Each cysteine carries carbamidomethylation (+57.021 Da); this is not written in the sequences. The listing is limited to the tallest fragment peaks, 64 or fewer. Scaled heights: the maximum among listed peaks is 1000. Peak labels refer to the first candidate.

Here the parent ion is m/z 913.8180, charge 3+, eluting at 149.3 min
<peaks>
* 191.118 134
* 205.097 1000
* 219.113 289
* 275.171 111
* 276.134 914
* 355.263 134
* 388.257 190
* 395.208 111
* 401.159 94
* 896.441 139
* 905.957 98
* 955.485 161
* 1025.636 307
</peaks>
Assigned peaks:
ion	m/z
b2+	205.097
Possible identities:
  GFDPNEVVSTVSSDGVLTLKAPPPPSK via the M+1 peak [30%]
  other [70%]
Measured neutral mass: 2738.432 Da (M+1 peak)

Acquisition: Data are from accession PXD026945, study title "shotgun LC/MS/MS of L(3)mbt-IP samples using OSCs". Species of origin: Drosophila melanogaster. The study asks how L(3)mbt represses germline genes in cultured Drosophila ovarian somatic cells. L(3)mbt was immunoprecipitated from nuclear extracts of control and L(3)mbt-knockdown cells, in two replicate experiments, to identify interacting proteins, which led to the co-repressor Lint-O (CG2662). Digestion of the proteins employed trypsin. Instrument: Q Exactive Plus (fragmentation by HCD).